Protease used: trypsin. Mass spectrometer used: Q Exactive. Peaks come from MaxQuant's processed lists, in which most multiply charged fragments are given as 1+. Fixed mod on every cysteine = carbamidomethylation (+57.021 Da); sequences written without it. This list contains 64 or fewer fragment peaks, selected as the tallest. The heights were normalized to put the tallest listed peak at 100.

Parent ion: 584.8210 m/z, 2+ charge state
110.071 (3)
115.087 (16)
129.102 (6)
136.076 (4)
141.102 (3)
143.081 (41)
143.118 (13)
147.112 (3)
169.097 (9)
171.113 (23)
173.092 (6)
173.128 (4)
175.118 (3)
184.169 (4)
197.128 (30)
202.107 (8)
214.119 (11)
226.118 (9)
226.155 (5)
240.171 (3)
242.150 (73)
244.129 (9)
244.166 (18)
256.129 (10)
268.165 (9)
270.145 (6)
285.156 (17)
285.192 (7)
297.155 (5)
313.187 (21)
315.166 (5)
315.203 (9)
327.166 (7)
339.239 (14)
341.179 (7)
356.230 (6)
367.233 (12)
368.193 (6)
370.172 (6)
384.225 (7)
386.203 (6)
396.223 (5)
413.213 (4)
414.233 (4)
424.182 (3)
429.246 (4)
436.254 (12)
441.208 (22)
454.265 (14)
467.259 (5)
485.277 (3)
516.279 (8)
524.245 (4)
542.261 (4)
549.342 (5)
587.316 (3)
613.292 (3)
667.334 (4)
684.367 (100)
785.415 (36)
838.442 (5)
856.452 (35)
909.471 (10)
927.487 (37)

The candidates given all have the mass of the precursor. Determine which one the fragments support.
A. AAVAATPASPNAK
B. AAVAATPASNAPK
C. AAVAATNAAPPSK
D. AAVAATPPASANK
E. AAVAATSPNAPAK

AAVAATPASNAPK, listed as B. Matches among the b and y ions: 13 for A, 15 for B, 11 for C, 11 for D and 11 for E.

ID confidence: 0.99
Peaks accounted for:
- a2, 115.09
- y1-H2O, 129.10
- int. PA-CO, 141.10
- b2, 143.08
- int. AV-CO, 143.12
- y1, 147.11
- int. PA, 169.10
- int. AV, 171.11
- int. AT, 173.09
- int. AAT-H2O, 226.12
- y2-H2O, 226.16
- b3, 242.15
- int. AAT, 244.13
- y2, 244.17
- int. PAS, 256.13
- int. ATP, 270.15
- y6-H2O²⁺, 285.16
- a4, 285.19
- b4, 313.19
- y3, 315.20
- int. AATP, 341.18
- a5, 356.23
- int. PASN, 370.17
- b5, 384.23
- y4, 429.25
- int. PASNA, 441.21
- b6-H2O, 467.26
- b6, 485.28
- y5, 516.28
- y6, 587.32
- y7-NH3, 667.33
- y7, 684.37
- y8, 785.42
- y9-H2O, 838.44
- y9, 856.45
- y10-H2O, 909.47
- y10, 927.49